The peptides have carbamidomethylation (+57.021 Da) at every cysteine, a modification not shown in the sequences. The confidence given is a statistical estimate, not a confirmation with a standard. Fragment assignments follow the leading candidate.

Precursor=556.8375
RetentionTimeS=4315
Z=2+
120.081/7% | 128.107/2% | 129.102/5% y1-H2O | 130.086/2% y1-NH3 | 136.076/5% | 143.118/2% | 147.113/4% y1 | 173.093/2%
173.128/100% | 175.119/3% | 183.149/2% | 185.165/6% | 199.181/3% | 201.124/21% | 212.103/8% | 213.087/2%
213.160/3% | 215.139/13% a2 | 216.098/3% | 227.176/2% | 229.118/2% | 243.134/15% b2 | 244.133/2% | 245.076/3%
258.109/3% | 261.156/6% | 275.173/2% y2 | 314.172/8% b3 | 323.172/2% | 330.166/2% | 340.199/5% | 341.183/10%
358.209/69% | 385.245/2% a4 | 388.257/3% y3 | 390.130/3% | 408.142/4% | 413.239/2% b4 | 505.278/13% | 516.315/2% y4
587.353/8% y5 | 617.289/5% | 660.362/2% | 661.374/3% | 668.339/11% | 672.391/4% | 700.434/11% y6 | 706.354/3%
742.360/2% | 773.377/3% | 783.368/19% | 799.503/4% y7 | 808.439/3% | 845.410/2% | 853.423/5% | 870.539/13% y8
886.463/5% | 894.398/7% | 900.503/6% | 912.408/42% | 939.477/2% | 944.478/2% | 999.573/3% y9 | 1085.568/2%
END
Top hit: LEAVIAQLQK
Confidence: secure
Modified residues: none
Chemical formula: C50H89N13O15
Error: +0.3 ppm
Explained intensity: 19%
Bonds covered: 9 of 9
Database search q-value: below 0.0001
Measured neutral mass: 1111.660 Da

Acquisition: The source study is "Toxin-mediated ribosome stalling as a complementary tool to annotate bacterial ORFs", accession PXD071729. The sample material stems from Mycobacterium tuberculosis H37Rv. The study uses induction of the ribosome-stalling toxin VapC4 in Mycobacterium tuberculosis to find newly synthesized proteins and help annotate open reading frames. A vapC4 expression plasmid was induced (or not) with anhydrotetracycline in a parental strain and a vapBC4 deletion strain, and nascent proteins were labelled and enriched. Digestion was done with trypsin. For these measurements the instrument was Orbitrap Eclipse.